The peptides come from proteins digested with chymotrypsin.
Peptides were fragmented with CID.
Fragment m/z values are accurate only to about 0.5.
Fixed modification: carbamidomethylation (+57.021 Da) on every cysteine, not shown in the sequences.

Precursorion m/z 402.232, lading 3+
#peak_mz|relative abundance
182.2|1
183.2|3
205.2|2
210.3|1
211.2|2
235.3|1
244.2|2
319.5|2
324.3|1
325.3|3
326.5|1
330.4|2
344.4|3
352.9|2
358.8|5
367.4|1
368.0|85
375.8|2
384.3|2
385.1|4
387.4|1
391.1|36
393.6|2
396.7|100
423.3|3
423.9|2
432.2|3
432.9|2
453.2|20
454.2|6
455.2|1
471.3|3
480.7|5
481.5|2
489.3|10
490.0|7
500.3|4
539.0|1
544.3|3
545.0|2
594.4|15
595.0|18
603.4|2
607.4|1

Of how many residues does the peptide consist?
10 residues long.

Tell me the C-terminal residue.
L/I = leucine or isoleucine.

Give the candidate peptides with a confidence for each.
{"QVNEPHIRVL": "99%"}

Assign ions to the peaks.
{"500.3": "y_4", "319.5": "y_5^2 +H", "368.0": "y_6^2 +P", "432.2": "y_7^2 +E", "489.3": "y_8^2 +N", "471.3": "b_4", "453.2": "b_4-18", "396.7": "precursor-18^3"}

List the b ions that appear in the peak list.
b4.

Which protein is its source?
Collagen alpha-1(VI) chain (COL6A1, P12109), residues 977 to 986.

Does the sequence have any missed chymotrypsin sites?
Zero.